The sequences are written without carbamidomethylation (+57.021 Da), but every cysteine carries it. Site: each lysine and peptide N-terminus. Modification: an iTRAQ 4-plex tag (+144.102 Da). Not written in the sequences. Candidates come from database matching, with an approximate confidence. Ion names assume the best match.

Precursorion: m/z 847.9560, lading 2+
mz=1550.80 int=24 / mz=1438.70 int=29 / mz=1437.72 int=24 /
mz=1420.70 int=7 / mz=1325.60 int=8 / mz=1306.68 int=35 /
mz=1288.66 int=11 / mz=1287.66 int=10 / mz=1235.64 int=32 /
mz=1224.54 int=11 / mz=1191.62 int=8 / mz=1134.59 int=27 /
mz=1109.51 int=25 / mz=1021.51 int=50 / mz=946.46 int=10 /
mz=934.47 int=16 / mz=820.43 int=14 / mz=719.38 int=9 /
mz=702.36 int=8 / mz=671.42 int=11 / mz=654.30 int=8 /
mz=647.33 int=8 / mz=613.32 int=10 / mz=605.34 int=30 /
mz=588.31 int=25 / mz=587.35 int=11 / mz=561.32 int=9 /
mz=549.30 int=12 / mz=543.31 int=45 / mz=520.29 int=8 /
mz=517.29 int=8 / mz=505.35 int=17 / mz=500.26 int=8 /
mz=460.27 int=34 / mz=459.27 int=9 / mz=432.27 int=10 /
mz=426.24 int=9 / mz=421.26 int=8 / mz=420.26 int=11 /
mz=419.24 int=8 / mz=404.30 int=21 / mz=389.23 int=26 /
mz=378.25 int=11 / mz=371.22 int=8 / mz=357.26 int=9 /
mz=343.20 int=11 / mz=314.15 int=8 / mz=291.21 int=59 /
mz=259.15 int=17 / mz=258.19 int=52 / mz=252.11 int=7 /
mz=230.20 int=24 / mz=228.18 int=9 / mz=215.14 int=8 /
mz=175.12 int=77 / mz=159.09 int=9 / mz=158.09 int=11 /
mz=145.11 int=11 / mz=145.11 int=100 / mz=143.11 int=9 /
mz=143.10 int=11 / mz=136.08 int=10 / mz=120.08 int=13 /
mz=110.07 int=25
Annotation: 175.12 [y1 +R]; 421.26 [y3 +FV]; 605.34 [y5 +PS]; 719.38 [y6 +N]; 820.43 [y7 +T]; 934.47 [y8 +N]; 1021.51 [y9 +S]; 1134.59 [y10 +L]; 1235.64 [y11 +T]; 1306.68 [y12 +A]; 1437.72 [y13 +M]; 258.19 [b1 +L]; 389.23 [b2 +M]; 460.27 [b3 +A]; 561.32 [b4 +T]; 158.09 [y1-NH3]; 588.31 [y5-NH3]; 702.36 [y6-NH3]; 1288.66 [y12-H2O]; 1420.70 [y13-NH3]; 543.31 [b4-H2O]; 230.20 [a1]; 432.27 [a3]; 215.14 [int. TL]; 120.08 [F immonium]; 145.11 [intact tag]
Best candidate: LMATLSNTNPSFVR
Certainty: high
Other contenders: none found
PTMs: only the fixed ones
Theoretical neutral mass: 1693.8943 Da
Share of listed intensity explained: 59%
Backbone bonds with an ion: 11 of 13
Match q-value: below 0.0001
Protein: Myosin-14 (Myh14, Q6URW6)
Residues whose order the peaks leave open: P10-S11, F12-V13

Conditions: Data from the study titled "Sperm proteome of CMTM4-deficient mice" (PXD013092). The sample material stems from Mus musculus. The sample: material: sperm; itraq mix: Cmtm4 knockout and wild type. Peptides were generated by digestion with trypsin. Spectra were acquired on Q Exactive.